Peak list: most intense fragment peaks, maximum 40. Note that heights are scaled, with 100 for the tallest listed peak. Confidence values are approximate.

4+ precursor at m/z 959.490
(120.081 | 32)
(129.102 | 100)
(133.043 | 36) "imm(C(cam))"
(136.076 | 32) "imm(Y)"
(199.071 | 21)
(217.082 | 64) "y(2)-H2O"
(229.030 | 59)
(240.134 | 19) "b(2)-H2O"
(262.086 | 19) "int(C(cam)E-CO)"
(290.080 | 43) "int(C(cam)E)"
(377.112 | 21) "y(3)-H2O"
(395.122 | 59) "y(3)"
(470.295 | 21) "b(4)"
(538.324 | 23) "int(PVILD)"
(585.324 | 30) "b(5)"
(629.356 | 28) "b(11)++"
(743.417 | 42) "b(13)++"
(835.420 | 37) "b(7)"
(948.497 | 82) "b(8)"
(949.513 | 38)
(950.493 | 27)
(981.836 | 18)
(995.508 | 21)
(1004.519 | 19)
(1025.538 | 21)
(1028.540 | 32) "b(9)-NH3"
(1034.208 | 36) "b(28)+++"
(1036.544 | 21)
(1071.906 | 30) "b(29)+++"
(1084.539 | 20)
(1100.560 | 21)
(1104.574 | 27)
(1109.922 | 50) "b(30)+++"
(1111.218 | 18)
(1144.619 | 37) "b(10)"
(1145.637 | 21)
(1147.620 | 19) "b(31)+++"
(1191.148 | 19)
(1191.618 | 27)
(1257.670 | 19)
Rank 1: KEIVDSYLPVILDIIKGEMSRPGEVC(cam)SALNLC(cam)ES
Reliability: strong, 90%
Calculated monoisotopic mass: 3833.9253 Da; Share of listed intensity explained: 58%; Bond coverage: 11 of 33; From protein: Prosaposin (PSAP, P07602); Position in protein: 107-140; Measured neutral mass: 3833.931 Da; Termini: one end was not made by the enzyme

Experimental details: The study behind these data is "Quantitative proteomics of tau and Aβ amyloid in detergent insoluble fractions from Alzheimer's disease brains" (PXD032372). The sample originates from Homo sapiens. The sample: material: frontal cortex; clinical group: Alzheimer's disease. Digestion protease: Lys-N. Mass spectrometer Orbitrap Eclipse, fragmentation HCD.